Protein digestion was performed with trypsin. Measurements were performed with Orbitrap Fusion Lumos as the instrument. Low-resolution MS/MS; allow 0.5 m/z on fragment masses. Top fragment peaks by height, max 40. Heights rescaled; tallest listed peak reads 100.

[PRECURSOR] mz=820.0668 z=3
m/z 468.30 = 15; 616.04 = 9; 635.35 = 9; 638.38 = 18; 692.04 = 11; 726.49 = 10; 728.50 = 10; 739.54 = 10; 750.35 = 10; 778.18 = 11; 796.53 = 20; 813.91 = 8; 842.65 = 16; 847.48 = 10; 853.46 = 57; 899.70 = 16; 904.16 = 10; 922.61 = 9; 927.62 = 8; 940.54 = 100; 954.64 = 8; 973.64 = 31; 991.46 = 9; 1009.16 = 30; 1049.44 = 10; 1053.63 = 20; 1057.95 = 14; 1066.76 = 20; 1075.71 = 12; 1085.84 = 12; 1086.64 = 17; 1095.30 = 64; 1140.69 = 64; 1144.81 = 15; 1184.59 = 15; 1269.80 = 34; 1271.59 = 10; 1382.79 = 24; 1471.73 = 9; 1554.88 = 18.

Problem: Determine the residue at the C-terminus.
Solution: Residue: arginine (R).

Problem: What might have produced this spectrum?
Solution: GLVGDAFDEGDLESLSGGTGIGHVR
P(correct): 99%

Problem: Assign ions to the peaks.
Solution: y4 (468.30), y13++ (635.35), y6 (638.38), y14++ (692.04), y7 (739.54), y16++ (778.18), y8 (796.53), y17++ (842.65), y9 (853.46), y10-H2O (922.61), y10 (940.54), y19++ (973.64), y20++ (1009.16), y11 (1053.63), y21++ (1066.76), y22++ (1095.30), y12 (1140.69), y23++ (1144.81), y13 (1269.80), y14 (1382.79), y16 (1554.88)

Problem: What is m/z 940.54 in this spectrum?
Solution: The peak at m/z 940.54 is assigned to y10, which represents the last 10 residues (SGGTGIGHVR), charge 1+.

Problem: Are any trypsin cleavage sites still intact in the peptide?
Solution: None.

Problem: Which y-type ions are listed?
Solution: y4, y6, y7, y8, y9, y10, y11, y12, y13, y14, y16, y17, y19, y20, y21, y22 and y23.